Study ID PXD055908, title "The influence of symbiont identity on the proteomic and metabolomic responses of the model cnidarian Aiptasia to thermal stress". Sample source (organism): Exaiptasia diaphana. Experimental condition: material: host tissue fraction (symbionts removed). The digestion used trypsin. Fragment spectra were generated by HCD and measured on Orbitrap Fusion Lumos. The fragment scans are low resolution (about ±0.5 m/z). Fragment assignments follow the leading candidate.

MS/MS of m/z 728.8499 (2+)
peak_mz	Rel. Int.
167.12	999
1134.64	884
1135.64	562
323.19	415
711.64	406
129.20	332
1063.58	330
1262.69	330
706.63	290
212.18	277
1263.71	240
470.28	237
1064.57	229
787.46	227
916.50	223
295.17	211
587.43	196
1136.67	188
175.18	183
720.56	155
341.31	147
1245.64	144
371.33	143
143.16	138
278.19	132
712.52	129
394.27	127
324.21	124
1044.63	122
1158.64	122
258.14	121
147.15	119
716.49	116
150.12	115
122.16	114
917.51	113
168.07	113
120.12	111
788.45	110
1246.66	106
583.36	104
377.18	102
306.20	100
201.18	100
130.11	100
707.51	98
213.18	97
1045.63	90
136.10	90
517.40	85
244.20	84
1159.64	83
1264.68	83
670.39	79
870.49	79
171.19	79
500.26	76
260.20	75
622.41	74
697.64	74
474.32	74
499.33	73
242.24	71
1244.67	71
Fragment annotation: imm(F) at 120.12 | a1 at 167.12 | y1 at 175.18 | a2 at 295.17 | b2-NH3 at 306.20 | b2 at 323.19 | b6++ at 371.33 | b3-NH3 at 377.18 | b3 at 394.27 | y4 at 474.32 | y5 at 587.43 | b5 at 670.39 | y6 at 716.49 | y7 at 787.46 | y7 isotope at 788.45 | b7 at 870.49 | y8 at 916.50 | y8 isotope at 917.51 | y9 at 1063.58 | y9 isotope at 1064.57 | y10 at 1134.64 | y10 isotope at 1135.64 | y11-H2O at 1244.67 | y11-NH3 at 1245.64 | y11-NH3 isotope at 1246.66 | y11 at 1262.69 | y11 isotope at 1263.71
Proposed sequence: H[Carbamidomethyl]QAFEAELNANR
Posterior probability: 55%
Alternatives: [Carbamidomethyl]-HQAFEAELNANR - 30%
Precursor neutral mass: 1455.685 Da